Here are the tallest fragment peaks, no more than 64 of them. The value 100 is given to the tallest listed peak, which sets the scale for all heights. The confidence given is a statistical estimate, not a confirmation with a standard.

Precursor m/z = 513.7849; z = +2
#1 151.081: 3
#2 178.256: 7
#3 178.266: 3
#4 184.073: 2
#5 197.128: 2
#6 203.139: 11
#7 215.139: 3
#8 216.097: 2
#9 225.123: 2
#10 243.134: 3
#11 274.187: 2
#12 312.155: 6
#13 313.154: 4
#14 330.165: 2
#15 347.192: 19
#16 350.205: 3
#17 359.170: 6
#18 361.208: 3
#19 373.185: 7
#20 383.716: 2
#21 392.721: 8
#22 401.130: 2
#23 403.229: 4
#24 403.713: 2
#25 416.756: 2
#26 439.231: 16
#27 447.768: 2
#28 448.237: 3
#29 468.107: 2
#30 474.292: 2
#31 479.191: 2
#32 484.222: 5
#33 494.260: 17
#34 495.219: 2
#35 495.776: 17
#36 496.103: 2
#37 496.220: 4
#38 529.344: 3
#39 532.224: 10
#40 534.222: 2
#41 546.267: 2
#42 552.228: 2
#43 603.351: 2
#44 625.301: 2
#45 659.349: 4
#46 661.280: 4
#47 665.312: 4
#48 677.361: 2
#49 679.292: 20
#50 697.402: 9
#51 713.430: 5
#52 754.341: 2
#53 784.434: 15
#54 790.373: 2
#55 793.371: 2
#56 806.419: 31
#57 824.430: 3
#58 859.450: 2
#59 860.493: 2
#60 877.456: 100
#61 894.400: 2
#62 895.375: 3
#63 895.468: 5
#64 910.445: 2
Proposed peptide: ELSPHIFAL, 99%
Formula: C49H75N11O13
Share of listed intensity explained: 54%
Backbone bonds with an ion: 5 of 8
Observed mass: 1025.555 Da
Fragment ions:
#1 151.081: 3 ?
#2 178.256: 7 ?
#3 178.266: 3 ?
#4 184.073: 2 ?
#5 197.128: 2 ?
#6 203.139: 11 y2
#7 215.139: 3 a2
#8 216.097: 2 ?
#9 225.123: 2 b2-H2O
#10 243.134: 3 b2
#11 274.187: 2 ?
#12 312.155: 6 b3-H2O
#13 313.154: 4 ?
#14 330.165: 2 b3
#15 347.192: 19 ?
#16 350.205: 3 y3
#17 359.170: 6 ?
#18 361.208: 3 ?
#19 373.185: 7 ?
#20 383.716: 2 y7-H2O++
#21 392.721: 8 y7++
#22 401.130: 2 ?
#23 403.229: 4 ?
#24 403.713: 2 b7-H2O++
#25 416.756: 2 ?
#26 439.231: 16 b8-H2O++
#27 447.768: 2 ?
#28 448.237: 3 b8++
#29 468.107: 2 ?
#30 474.292: 2 ?
#31 479.191: 2 ?
#32 484.222: 5 ?
#33 494.260: 17 ?
#34 495.219: 2 ?
#35 495.776: 17 ?
#36 496.103: 2 ?
#37 496.220: 4 ?
#38 529.344: 3 ?
#39 532.224: 10 ?
#40 534.222: 2 ?
#41 546.267: 2 b5-H2O
#42 552.228: 2 ?
#43 603.351: 2 ?
#44 625.301: 2 ?
#45 659.349: 4 b6-H2O
#46 661.280: 4 ?
#47 665.312: 4 ?
#48 677.361: 2 b6
#49 679.292: 20 ?
#50 697.402: 9 y6
#51 713.430: 5 ?
#52 754.341: 2 ?
#53 784.434: 15 y7
#54 790.373: 2 ?
#55 793.371: 2 ?
#56 806.419: 31 b7-H2O
#57 824.430: 3 b7
#58 859.450: 2 ?
#59 860.493: 2 ?
#60 877.456: 100 b8-H2O
#61 894.400: 2 ?
#62 895.375: 3 ?
#63 895.468: 5 b8
#64 910.445: 2 ?

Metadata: Species of origin: Homo sapiens. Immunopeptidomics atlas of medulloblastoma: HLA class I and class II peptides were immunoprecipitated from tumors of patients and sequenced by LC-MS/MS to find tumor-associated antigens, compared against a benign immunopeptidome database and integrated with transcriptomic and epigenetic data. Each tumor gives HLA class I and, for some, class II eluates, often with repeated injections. Protease treatment was omitted before the peptides were measured. The fragmentation method was CID, and the measurements were made on Orbitrap Fusion Lumos.